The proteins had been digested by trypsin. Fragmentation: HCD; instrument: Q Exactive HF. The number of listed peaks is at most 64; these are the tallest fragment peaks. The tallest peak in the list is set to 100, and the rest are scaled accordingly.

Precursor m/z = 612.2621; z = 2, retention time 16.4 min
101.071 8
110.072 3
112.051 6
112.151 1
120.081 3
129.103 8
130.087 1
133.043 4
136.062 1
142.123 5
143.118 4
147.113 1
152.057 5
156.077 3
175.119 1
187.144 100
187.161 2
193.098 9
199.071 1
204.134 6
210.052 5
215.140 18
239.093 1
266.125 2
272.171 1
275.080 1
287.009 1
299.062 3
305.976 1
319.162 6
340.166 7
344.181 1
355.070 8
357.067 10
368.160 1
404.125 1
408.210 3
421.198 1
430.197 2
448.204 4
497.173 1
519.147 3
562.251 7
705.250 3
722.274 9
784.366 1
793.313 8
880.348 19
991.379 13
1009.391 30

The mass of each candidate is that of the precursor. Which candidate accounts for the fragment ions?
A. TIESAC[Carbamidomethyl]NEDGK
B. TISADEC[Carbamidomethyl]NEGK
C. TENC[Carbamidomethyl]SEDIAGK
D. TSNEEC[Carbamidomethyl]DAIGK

Answer: A
Compare the matched b and y ions: 11 for A, 4 for B, 2 for C and 2 for D.

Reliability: 99%
Matched peaks:
m/z 147.11: y1
m/z 204.13: y2
m/z 319.16: y3
m/z 448.20: y4
m/z 562.25: y5
m/z 722.27: y6
m/z 793.31: y7
m/z 880.35: y8
m/z 1009.39: y9
m/z 215.14: b2
m/z 344.18: b3
m/z 129.10: y1-H2O
m/z 130.09: y1-NH3
m/z 430.20: y4-H2O
m/z 705.25: y6-NH3
m/z 991.38: y9-H2O
m/z 187.14: a2
m/z 275.08: int C[Carbamidomethyl]N
m/z 404.13: int C[Carbamidomethyl]NE
m/z 519.15: int C[Carbamidomethyl]NED
m/z 133.04: imm C(cam)